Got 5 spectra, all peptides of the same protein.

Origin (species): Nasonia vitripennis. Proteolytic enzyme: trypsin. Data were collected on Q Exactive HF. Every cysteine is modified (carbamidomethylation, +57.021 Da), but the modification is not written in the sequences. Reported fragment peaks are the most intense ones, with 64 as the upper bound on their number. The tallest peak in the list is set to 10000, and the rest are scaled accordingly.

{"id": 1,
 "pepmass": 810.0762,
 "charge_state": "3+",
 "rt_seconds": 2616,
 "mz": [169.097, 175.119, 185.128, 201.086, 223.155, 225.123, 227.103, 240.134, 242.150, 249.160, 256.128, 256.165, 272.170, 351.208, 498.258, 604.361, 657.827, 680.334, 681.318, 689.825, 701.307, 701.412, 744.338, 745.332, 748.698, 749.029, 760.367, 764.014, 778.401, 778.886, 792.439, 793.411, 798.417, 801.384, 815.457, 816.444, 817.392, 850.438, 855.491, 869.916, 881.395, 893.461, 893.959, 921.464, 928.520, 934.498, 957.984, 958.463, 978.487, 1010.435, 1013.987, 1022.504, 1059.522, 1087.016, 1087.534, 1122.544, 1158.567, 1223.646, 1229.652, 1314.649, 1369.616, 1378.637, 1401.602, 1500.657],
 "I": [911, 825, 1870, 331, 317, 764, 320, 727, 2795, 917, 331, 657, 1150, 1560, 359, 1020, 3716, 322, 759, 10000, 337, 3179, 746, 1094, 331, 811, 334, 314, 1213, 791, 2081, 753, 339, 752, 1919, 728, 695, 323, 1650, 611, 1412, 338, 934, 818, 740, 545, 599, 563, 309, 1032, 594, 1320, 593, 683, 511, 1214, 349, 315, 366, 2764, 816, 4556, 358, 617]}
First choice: LAAEEESDPEKSDVINPPKGFR, good
Identified fragments:
y1: 175.119
b2: 185.128
b3: 256.165
y6^2: 351.208
y5: 604.361
b13^2: 701.307
y6: 701.412
y20^3: 748.698
y20^3 iso1: 749.029
y14^2: 792.439
y7-17: 798.417
y7: 815.457
y16^2: 893.461
y8: 928.520
y17^2: 957.984
y18-17^2: 1013.987
y18^2: 1022.504
y19^2: 1087.016
y20^2: 1122.544
y11: 1229.652
b13: 1401.602
b14: 1500.657
Likely also present: LQPSALEHYATSM(+15.99)R, 2+, precursor 810.40. Ions: b2 242.150, y6 744.338, y7 881.395, y8 1010.435, y12 1378.637

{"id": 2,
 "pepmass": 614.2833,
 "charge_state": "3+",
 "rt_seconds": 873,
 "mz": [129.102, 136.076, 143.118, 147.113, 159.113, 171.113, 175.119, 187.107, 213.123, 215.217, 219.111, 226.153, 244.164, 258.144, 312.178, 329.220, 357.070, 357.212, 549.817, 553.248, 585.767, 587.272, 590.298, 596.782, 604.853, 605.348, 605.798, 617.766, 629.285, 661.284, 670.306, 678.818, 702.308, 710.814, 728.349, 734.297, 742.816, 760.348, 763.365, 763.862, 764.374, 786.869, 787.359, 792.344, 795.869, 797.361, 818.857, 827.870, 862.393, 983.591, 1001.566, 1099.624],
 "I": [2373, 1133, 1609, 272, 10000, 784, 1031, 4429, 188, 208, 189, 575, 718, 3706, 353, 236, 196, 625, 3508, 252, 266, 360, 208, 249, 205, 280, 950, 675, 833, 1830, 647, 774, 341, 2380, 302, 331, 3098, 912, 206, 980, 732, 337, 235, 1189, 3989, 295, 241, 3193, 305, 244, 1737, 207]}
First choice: SVAVYSEQDKM(+15.99)QM(+15.99)HR, firm
Identified fragments:
immonium Y: 136.076
internal VA-28: 143.118
a2: 159.113
internal VA: 171.113
y1: 175.119
b2: 187.107
b3: 258.144
y2: 312.178
a4: 329.220
b4: 357.212
y8^2: 553.248
y9-64^2: 585.767
y4: 587.272
y9^2: 617.766
y10-64^2: 629.285
y10^2: 661.284
y5-64: 670.306
y11-64^2: 710.814
y5: 734.297
y11^2: 742.816
y12-64^2: 760.348
y12^2: 792.344
y13-64^2: 795.869
y13-18^2: 818.857
y13^2: 827.870
y6: 862.393

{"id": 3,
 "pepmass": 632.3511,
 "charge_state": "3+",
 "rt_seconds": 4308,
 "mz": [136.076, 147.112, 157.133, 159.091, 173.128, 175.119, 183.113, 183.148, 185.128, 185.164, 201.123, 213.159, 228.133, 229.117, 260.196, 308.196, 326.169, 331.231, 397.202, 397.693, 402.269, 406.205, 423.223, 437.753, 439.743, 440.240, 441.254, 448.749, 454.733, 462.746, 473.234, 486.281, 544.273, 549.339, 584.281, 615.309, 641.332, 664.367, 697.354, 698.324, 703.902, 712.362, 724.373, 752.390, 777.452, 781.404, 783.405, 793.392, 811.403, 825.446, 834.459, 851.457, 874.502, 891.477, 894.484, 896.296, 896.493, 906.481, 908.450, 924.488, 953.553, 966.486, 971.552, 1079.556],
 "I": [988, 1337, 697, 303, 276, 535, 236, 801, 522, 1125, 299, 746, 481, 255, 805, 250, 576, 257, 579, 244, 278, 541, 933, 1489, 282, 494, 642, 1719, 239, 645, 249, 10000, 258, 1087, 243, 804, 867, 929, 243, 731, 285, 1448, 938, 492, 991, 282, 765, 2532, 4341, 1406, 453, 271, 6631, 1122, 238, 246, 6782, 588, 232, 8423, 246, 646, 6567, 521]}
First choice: INGRPGESLPPLDFAALK, firm
Identified fragments:
y1: 147.112
internal AL-28: 157.133
internal SL-28: 173.128
internal SL-18: 183.113
internal AL: 185.128
internal SL: 201.123
b2: 228.133
internal LD: 229.117
y2: 260.196
internal LPP: 308.196
internal PLD: 326.169
y3: 331.231
b8-18^2: 397.202
b8-17^2: 397.693
y4: 402.269
b8^2: 406.205
internal PPLD: 423.223
y8^2: 437.753
b4: 441.254
b9^2: 462.746
internal PLDF: 473.234
y9^2: 486.281
internal PLDFA: 544.273
y5: 549.339
internal PLDFAA: 615.309
y6: 664.367
b7: 724.373
y7: 777.452
a8: 783.405
b8-18: 793.392
b8: 811.403
y16-18^2: 825.446
y16^2: 834.459
y8: 874.502
y17^2: 891.477
a9: 896.493
b9-18: 906.481
b9: 924.488
y9: 971.552

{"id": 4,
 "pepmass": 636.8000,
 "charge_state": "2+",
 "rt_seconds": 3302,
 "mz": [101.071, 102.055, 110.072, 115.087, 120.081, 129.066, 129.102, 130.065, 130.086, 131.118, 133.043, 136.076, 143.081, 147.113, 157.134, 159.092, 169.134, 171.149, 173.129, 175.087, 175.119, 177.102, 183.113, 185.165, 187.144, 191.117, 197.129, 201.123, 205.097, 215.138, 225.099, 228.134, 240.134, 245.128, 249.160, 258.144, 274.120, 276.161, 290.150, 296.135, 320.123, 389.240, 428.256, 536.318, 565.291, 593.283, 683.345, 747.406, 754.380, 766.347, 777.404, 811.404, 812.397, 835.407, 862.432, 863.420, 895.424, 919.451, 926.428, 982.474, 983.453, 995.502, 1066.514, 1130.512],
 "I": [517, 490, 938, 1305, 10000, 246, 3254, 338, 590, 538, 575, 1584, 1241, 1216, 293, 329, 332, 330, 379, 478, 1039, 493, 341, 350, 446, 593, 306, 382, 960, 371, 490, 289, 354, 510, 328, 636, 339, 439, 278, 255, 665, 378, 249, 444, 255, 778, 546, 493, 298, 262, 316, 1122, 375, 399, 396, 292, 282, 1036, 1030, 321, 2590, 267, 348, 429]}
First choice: AAFGDGAM(+15.99)FIEK, firm
Identified fragments:
internal GA-28: 101.071
immonium E: 102.055
a2: 115.087
immonium F: 120.081
internal GA: 129.066
y1-18: 129.102
y1-17: 130.086
b2: 143.081
y1: 147.113
internal FG-28: 177.102
internal FG: 205.097
y2-18: 258.144
b3: 290.150
internal FGD: 320.123
y3: 389.240
y5: 683.345
y7-64: 747.406
y6: 754.380
y7: 811.404
y8-64: 862.432
y9-64: 919.451
y8: 926.428
y9: 983.453
y10-64: 1066.514
y10: 1130.512

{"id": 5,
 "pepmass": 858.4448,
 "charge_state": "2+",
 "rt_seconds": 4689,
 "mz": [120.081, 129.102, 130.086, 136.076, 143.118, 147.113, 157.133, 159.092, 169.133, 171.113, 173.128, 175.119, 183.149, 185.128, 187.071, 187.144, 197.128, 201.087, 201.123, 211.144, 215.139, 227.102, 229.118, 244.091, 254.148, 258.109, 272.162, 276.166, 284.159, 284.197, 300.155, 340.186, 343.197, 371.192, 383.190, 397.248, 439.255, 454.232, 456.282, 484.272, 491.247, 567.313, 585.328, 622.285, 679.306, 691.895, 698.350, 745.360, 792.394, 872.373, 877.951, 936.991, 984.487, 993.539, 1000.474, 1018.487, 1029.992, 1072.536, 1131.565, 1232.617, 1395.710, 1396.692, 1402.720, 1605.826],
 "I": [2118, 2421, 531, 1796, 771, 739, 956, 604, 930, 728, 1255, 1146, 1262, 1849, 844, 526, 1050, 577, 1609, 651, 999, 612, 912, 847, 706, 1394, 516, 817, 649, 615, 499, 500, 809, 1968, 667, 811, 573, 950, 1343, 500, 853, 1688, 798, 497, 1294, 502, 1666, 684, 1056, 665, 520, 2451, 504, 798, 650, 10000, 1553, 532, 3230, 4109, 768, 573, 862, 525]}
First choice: IAEGITLPELGMTQDK, firm
Identified fragments:
y1-18: 129.102
y1-17: 130.086
internal GI-28: 143.118
y1: 147.113
a2: 157.133
internal GI: 171.113
internal LP-28: 183.149
b2: 185.128
internal EG: 187.071
internal IT-28: 187.144
internal IT-18: 197.128
internal AE: 201.087
internal LP: 211.144
internal IT: 215.139
internal PE: 227.102
internal QD: 244.091
internal GIT-18: 254.148
internal AEG: 258.109
internal GIT: 272.162
internal EGI: 300.155
internal LPE: 340.186
a4: 343.197
b4: 371.192
a5: 456.282
b5: 484.272
y4: 491.247
b6-18: 567.313
b6: 585.328
y5: 622.285
y6: 679.306
y7: 792.394
y9-18: 1000.474
y9: 1018.487
y10: 1131.565
y11: 1232.617
y13: 1402.720

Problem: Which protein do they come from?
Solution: Pyruvate carboxylase (100115516, A0A7M7TEM9).

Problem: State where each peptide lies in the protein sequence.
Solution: SVAVYSEQDKMQMHR (63-77), AAFGDGAMFIEK (226-237), IAEGITLPELGMTQDK (351-366), LAAEEESDPEKSDVINPPKGFR (539-560), INGRPGESLPPLDFAALK (992-1009).

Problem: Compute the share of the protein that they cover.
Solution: Residue count: 83 covered of 1196 total (7%).